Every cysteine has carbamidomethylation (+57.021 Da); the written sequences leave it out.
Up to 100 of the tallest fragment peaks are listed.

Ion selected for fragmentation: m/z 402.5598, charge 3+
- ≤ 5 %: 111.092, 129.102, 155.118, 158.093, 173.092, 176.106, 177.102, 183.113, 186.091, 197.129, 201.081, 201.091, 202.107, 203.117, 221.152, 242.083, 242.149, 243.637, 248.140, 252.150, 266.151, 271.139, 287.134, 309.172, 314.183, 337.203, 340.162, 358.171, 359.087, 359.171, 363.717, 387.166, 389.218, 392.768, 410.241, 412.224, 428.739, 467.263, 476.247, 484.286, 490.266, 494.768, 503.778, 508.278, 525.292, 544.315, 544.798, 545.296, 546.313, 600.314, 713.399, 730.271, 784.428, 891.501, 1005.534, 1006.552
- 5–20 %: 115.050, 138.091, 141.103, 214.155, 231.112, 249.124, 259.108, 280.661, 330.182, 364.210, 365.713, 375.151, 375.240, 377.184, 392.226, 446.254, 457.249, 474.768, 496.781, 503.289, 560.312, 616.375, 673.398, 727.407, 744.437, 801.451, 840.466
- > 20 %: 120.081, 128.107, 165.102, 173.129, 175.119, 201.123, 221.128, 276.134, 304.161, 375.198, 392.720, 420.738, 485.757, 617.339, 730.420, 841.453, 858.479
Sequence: VTFQLK(+114.04)AER
Match probability: 99%
Modifications: a diglycine remnant of ubiquitin on K6 | Elemental formula: C53H88N16O16 | Precursor mass error: +1.0 ppm | Intensity explained: 67% | Bond coverage: 7 of 8 | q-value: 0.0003 | Measured neutral mass: 1204.658 Da | Residues whose order the peaks leave open: V1-T2
Peak labels: imm. F = 120.081; y1-17 = 158.093; a2 = 173.129; y1 = 175.119; b2-18 = 183.113; b2 = 201.123; QL-28 internal = 214.155; TF-28 internal = 221.128; TF-18 internal = 231.112; QL internal = 242.149; FQ-28 internal = 248.140; TF internal = 249.124; FQ internal = 276.134; y2-17 = 287.134; y2 = 304.161; y4(2+) = 309.172; K(+114.04)A internal = 314.183; b3-18 = 330.182; y3-17 = 358.171; TFQ-18 internal = 359.171; y5(2+) = 365.713; y3 = 375.198; TFQ internal = 377.184; FQL internal = 389.218; y6-18(2+) = 420.738; b4 = 476.247; QLK(+114.04) internal = 484.286; TFQL internal = 490.266; y7-17(2+) = 494.768; y8-18(2+) = 544.798; y8-18(2+) isotope = 545.296; y4-17 = 600.314; y4 = 617.339; y5-17 = 713.399; y5 = 730.420; y6-18 = 840.466; y6-17 = 841.453; y6 = 858.479

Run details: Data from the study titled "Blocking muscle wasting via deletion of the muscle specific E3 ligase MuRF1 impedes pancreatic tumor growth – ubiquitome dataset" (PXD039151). The sample is from Mus musculus. The sample: material: tibialis anterior muscle (pooled); extract: diGly (K-ε-GG) ubiquitin remnant peptide enrichment. For digestion, trypsin was used. Which instrument and fragmentation? Orbitrap Fusion Lumos and HCD.